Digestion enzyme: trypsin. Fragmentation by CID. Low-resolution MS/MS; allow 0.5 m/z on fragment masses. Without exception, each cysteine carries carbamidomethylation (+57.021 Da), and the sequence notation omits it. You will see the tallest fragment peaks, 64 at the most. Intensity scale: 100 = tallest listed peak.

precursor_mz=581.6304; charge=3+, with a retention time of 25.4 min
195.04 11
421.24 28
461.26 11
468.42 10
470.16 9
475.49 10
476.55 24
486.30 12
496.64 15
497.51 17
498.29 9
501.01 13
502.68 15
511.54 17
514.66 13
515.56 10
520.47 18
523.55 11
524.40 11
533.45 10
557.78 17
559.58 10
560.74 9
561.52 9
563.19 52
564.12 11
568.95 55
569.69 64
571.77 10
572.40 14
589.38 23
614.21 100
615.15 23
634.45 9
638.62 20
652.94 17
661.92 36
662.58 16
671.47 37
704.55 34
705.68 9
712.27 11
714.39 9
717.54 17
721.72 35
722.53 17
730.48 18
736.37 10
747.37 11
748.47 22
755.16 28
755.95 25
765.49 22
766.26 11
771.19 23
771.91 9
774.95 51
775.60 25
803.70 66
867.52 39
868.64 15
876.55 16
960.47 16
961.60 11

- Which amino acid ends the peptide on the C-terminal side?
  It is arginine (R).

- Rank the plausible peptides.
  1. HGPEPTEKYDLSTLR (prob. 99%)

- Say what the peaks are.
  b2 (195.04) | b4 (421.24) | y4 (476.55) | b9^2+ (520.47) | y9^2+ (563.19) | b10-H2O^2+ (568.95) | y5-NH3 (572.40) | y5 (589.38) | b11^2+ (634.45) | y11^2+ (661.92) | y6 (704.55) | y6 isotope (705.68) | b7 (748.47) | y13^2+ (774.95) | y14^2+ (803.70) | y7 (867.52) | y7 isotope (868.64) | b8 (876.55)

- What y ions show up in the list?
  y4, y5, y6, y7, y9, y11, y13 and y14.

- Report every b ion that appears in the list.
  b2, b4, b7, b8, b9 and b11.

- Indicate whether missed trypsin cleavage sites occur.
  1; cleavage was missed after K8.

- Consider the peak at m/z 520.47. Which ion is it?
  Peak m/z 520.47 -> b9^2+: the first 9 residues (HGPEPTEKY), charge 2+.